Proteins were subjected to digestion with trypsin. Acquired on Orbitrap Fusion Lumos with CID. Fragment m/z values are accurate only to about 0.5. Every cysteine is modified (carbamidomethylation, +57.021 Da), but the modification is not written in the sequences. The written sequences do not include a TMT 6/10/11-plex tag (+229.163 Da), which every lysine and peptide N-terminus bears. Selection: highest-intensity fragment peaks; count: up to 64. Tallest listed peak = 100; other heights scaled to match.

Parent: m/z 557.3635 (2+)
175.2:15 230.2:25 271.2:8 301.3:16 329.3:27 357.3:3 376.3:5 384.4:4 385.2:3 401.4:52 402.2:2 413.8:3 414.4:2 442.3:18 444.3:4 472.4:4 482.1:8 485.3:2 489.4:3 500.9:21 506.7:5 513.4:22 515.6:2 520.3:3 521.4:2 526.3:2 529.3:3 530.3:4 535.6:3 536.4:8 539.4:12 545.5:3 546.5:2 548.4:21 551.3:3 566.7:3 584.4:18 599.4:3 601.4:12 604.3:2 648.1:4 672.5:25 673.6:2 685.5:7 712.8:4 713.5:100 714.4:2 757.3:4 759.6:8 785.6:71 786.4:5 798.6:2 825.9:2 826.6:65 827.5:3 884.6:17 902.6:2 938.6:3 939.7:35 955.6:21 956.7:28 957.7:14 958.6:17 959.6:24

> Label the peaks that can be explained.
y1 +R = 175.2, y3 +LL = 401.4, y4 +E = 530.3, y5 +A = 601.4, y6 +A = 672.5, y7 +L = 785.6, b1 +V = 329.3, b2 +L = 442.3, b3 +A = 513.4, b4 +A = 584.4, b5 +E = 713.5, b6 +L = 826.6, b7 +L = 939.7, y2-17 = 271.2, a1 = 301.3, a2 = 414.4, a3 = 485.3, a6 = 798.6, p-18(2+) = 548.4, y3 M+1 = 402.2, y6 M+1 = 673.6, b5 M+1 = 714.4, y7 M+1 = 786.4, b6 M+1 = 827.5

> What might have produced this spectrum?
VLAAELLR, high, 99%

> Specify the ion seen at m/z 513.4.
The peak at m/z 513.4 is assigned to b3, which represents the first 3 residues (VLA), charge 1+.

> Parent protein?
T-complex protein 1 subunit beta (CCT2, P78371), residues 104 to 111.